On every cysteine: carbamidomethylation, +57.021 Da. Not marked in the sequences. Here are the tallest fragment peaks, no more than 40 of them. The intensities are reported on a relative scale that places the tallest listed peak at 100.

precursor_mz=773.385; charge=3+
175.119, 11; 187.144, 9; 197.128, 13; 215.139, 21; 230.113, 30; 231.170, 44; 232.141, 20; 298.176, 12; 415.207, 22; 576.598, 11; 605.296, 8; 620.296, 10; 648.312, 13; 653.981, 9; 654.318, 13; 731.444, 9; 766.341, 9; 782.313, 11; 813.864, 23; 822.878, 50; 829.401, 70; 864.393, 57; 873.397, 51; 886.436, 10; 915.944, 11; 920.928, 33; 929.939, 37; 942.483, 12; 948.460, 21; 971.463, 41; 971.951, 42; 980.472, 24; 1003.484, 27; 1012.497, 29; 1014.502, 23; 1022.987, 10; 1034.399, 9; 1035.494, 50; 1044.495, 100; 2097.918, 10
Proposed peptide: TM[Oxidation]DRFDDHK[GG]GPTITLTQIV, good, 90%
Mods: oxidation on M2 and a diglycine remnant of ubiquitin on K9 | Bond coverage: 8 of 18 | Source protein: V-type proton ATPase subunit S1 (Atp6ap1, Q9R1Q9) | Protein positions: 445-463 | Organism: Mus musculus | Observed mass: 2317.133 Da
Peak identities: 231.170 is y2; 782.313 is b6; 1034.399 is b8; 766.341 is b12(2+); 822.878 is b13(2+); 873.397 is b14(2+); 929.939 is b15(2+); 980.472 is b16(2+); 1044.495 is b17(2+); 813.864 is b13-H2O(2+); 864.393 is b14-H2O(2+); 920.928 is b15-H2O(2+); 971.463 is b16-H2O(2+); 971.951 is b16-NH3(2+); 1035.494 is b17-H2O(2+); 187.144 is internal TI-CO; 197.128 is internal TI-H2O; 215.139 is internal TI; 230.113 is internal TQ

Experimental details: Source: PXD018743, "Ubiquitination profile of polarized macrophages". Sample organism: Mus musculus. Sample details: material: macrophages; treatment: interleukin-4; extract: K-ε-GG ubiquitin remnant peptide enrichment. The digest was prepared with trypsin. Spectra were acquired by HCD fragmentation; the instrument was Q Exactive.